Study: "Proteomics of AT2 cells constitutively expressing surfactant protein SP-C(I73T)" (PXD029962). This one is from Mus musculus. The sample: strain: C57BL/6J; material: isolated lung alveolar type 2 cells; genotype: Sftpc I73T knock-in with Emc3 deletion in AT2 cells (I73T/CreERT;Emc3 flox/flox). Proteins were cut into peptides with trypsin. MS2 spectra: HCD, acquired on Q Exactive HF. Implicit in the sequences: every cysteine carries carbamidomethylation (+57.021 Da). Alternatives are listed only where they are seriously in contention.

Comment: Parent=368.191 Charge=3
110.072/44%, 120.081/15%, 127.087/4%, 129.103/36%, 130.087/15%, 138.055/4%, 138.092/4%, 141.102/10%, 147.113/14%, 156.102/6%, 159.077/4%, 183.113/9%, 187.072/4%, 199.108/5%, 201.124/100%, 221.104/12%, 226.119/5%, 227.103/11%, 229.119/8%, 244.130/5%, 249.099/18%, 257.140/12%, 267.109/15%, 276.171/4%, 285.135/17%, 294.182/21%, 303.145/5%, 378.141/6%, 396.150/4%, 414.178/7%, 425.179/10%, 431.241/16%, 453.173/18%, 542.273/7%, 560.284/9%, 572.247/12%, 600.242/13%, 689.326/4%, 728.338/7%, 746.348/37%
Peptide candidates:
  KDLGEEHFK (confidence 0.99)
Modifications: none; Elemental formula: C49H75N13O16; Theoretical neutral mass: 1101.5455 Da; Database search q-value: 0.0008; Species: Bos taurus; Precursor neutral mass: 1101.551 Da; Cleavage: one end was not made by the enzyme; Order taken from the database: K1-D2
Fragment ions: H immonium 110.072; y6 746.348; y1-H2O 129.103; y2 294.182; int(GEEH) 453.173; y3 431.241; F immonium 120.081; y1-NH3 130.087; y1 147.113; b2-NH3 227.103; y4 560.284; int(EHF) 414.178; y6-H2O 728.338; y4-H2O 542.273; int(EEH-H2O) 378.141; b2 244.130; b2-H2O 226.119; b4-NH3²⁺ 199.108; y5 689.326; y2-H2O 276.171; int(EEH) 396.150